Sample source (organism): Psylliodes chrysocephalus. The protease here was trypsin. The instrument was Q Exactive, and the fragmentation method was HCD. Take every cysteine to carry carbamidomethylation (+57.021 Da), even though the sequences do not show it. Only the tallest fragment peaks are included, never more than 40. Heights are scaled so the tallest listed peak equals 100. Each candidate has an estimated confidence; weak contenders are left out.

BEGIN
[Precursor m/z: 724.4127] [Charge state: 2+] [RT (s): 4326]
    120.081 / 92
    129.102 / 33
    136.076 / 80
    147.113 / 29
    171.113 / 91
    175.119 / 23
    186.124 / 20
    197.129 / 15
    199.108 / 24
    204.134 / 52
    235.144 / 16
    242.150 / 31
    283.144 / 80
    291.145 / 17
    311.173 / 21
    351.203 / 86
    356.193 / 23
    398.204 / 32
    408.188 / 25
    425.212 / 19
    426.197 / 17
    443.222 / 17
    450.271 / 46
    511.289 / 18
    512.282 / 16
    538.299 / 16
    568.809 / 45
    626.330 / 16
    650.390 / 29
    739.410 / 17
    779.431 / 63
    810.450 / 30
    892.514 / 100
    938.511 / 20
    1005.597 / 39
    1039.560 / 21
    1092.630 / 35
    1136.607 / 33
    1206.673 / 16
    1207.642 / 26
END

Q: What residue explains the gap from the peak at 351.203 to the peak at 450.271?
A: Spacing 99.068 -> valine (V), residue mass 99.068.

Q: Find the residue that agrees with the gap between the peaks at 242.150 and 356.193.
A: The distance between the peaks is 114.043, which fits the residue mass of asparagine (N), 114.043.

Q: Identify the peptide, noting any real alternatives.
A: {"LGANSLLETVVFGK": 0.99}

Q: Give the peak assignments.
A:
| m/z | ion |
|---|---|
| 147.113 | y1+ |
| 204.134 | y2+ |
| 351.203 | y3+ |
| 450.271 | y4+ |
| 650.390 | y6+ |
| 779.431 | y7+ |
| 892.514 | y8+ |
| 1005.597 | y9+ |
| 1092.630 | y10+ |
| 1206.673 | y11+ |
| 171.113 | b2+ |
| 242.150 | b3+ |
| 356.193 | b4+ |
| 443.222 | b5+ |
| 129.102 | y1-H2O+ |
| 186.124 | y2-H2O+ |
| 425.212 | b5-H2O+ |
| 426.197 | b5-NH3+ |
| 538.299 | b6-H2O+ |
| 120.081 | imm. F |

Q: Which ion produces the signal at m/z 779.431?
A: The annotation at m/z 779.431 is y7+, which stands for the last 7 residues (ETVVFGK), charge 1+.